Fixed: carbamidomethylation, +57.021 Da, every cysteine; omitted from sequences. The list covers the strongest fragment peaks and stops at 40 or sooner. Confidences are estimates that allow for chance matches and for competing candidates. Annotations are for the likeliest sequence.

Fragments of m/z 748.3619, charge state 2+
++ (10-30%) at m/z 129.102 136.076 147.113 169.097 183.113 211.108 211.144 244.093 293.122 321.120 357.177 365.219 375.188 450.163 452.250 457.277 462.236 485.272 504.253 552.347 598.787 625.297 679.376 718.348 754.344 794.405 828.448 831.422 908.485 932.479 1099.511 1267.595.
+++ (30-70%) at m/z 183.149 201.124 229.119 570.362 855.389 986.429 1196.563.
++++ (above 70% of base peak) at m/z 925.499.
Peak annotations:
y1 147.11
y3 462.24
y4 625.30
y5 754.34
y6 855.39
y7 986.43
y8 1099.51
y9 1196.56
y9²⁺ 598.79
y10 1267.60
b2 229.12
y1-H2O 129.10
b2-H2O 211.11
a2 201.12
int AP 169.10
int PI-CO 183.15
int PI 211.14
imm. Y 136.08
Top hit: EVAPIMTEYWEK
How sure: 99%
Modified residues: none; Precursor error: +1.9 ppm; Explained intensity: 54%; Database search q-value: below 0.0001; Neutral mass: 1494.709 Da; Order not fixed by the main ion series: E1-V2, W10-E11
Probably co-isolated: LKQSLPPGLSVQDL (2+, m/z 747.93): y3 375.19, b4 457.28, b5 570.36, y8 828.45, y9 925.50

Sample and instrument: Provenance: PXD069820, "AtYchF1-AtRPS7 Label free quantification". Taxon: Arabidopsis thaliana. The sample: material: whole seedlings; time: 11 days old. Peptides were generated by digestion with trypsin. The peptide ions were fragmented by HCD; the mass spectrometer was Orbitrap Fusion Lumos.